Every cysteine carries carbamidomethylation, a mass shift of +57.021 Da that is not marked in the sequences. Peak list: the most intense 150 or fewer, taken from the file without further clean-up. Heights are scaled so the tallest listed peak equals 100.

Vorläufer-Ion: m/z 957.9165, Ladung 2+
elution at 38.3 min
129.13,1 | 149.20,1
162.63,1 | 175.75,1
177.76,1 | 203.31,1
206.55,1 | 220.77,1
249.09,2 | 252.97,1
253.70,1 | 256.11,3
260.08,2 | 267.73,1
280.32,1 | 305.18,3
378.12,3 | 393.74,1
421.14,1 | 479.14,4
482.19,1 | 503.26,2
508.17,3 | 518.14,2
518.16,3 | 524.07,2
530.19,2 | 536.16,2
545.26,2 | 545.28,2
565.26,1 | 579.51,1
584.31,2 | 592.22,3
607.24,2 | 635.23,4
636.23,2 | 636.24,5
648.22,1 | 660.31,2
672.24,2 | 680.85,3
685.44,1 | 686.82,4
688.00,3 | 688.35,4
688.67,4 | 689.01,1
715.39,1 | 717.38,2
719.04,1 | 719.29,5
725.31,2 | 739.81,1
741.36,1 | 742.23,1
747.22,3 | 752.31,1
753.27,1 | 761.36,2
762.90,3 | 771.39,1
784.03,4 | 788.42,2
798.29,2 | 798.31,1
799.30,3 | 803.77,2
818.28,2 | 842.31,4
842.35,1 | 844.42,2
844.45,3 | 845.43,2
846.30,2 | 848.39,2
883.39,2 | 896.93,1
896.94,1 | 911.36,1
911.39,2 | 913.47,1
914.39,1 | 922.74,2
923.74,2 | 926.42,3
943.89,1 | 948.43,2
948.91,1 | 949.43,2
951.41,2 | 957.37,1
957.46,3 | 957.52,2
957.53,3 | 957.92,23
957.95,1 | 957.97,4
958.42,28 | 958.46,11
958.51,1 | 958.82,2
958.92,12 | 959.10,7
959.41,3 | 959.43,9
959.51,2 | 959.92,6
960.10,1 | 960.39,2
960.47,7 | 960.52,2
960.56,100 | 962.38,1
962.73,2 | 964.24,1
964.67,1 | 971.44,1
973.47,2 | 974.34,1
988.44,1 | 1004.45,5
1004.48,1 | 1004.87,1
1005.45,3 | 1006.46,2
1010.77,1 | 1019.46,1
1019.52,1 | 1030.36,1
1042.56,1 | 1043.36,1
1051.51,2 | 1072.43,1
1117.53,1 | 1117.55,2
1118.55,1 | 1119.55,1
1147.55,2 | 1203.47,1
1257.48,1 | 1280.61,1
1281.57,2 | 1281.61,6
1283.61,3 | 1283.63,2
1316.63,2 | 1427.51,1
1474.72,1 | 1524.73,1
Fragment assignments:
a2: 249.09
b4: 479.14
b5-H2O: 518.16
b5: 536.16
y5: 545.28
a6: 607.24
b6: 635.23
y7: 715.39
b7: 798.29
y8: 844.42
b8: 911.39
p-H2O(2+): 948.91
p(2+): 957.92
p(2+)+i: 958.42
y9: 1004.45
y9+i: 1005.45
y9+2i: 1006.46
y10: 1117.53
y10+i: 1118.55
y10+2i: 1119.55
b11: 1257.48
y11: 1280.61
Peptide call: M[+15.9949]EDSGVYLCEGINQAGR
How sure: fairly high, 90%
Modified residues: oxidation on M1
Intensity explained: 20%
Backbone bonds with an ion: 9 of 16
Source protein: Vascular cell adhesion protein 1 (VCAM1, P19320)
Protein positions: 571-587
Protein's organism: Homo sapiens
Precursor neutral mass: 1913.818 Da
Stretches of unproven order: M1-S4, N13-R17

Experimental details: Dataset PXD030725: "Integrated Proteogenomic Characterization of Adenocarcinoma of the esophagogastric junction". This one is from Homo sapiens. Sample conditions: material: esophagogastric junction tissue. Peptides were generated by digestion with trypsin. Instrument: autoflex.